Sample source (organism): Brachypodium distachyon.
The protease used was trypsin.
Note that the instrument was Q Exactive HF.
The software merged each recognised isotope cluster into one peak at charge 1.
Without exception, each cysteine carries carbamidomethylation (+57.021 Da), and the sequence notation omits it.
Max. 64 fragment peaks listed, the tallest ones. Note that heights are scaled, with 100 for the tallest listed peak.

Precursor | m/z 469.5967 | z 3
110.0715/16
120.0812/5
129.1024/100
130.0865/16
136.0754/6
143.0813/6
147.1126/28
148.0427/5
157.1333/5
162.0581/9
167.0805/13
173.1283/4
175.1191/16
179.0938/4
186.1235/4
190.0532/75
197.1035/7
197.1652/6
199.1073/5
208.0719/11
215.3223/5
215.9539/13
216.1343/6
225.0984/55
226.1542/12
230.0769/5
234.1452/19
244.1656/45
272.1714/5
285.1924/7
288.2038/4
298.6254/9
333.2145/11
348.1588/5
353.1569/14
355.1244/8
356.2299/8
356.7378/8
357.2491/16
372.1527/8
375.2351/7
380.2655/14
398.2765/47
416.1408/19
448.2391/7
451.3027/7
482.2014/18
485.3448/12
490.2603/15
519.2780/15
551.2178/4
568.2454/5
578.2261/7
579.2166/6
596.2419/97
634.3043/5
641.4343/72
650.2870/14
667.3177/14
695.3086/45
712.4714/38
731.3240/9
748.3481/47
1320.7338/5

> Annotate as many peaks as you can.
147.1126 is y1 +K | 244.1656 is y2 +P | 357.2491 is y3 +L | 485.3448 is y4 +K | 641.4343 is y6 +GV | 712.4714 is y7 +A | 356.7378 is y7++ | 225.0984 is b2 +SH | 353.1569 is b3 +Q | 482.2014 is b4 +E | 596.2419 is b5 +N | 298.6254 is b5++ | 695.3086 is b6 +V | 348.1588 is b6++ | 129.1024 is y1-H2O | 130.0865 is y1-NH3 | 226.1542 is y2-H2O | 578.2261 is b5-H2O | 579.2166 is b5-NH3 | 197.1035 is a2 | 568.2454 is a5 | 667.3177 is a6 | 285.1924 is GVK internal | 356.2299 is AGVK internal | 372.1527 is QEN internal | 398.2765 is GVKL internal | 110.0715 is immonium H

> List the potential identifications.
SHQENVAGVKLPK (prob. 99%)

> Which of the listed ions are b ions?
b2, b3, b4, b5 and b6.

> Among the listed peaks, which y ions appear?
y1, y2, y3, y4, y6 and y7.